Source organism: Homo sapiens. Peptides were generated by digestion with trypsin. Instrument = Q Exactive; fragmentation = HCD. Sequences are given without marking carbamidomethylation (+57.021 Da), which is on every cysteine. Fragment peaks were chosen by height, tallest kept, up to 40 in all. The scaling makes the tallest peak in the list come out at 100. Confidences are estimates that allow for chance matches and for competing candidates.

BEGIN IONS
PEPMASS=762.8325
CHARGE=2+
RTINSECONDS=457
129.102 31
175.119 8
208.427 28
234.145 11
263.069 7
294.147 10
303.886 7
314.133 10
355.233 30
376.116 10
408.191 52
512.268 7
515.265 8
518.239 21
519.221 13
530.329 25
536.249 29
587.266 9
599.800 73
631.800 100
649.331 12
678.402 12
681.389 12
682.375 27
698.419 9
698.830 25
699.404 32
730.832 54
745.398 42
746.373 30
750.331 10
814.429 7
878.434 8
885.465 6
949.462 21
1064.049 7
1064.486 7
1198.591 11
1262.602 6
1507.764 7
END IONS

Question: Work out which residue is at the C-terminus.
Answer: Residue: arginine (R).

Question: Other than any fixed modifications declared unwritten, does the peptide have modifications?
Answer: Yes, oxidation on M1 and oxidation on M10.

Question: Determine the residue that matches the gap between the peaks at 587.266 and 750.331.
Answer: The step is 163.065; tyrosine (Y) has residue mass 163.063 and matches it.

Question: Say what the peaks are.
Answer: 631.80 -> y10++ | 599.80 -> y10-CH4SO++ | 730.83 -> precursor-CH4SO++ | 949.46 -> y7+ | 1198.59 -> y10-CH4SO+ | 314.13 -> int DPT | 750.33 -> y5+ | 587.27 -> y4+ | 175.12 -> y1+ | 878.43 -> y6+ | 1064.49 -> y8+ | 263.07 -> b2+ | 814.43 -> y6-CH4SO+ | 885.47 -> y7-CH4SO+ | 1262.60 -> y10+

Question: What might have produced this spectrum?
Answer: M(+15.99)DPTDAKYHM(+15.99)QR (0.99)

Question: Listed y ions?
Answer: y1, y4, y5, y6, y7, y8 and y10.

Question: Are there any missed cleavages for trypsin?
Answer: Number missed: 1, directly after K7.

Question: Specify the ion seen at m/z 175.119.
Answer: For m/z 175.119, the assignment is y1+: the last residue (R), charge 1+.

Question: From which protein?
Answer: Hsp90 co-chaperone Cdc37 (CDC37, Q16543), residues 324 to 335.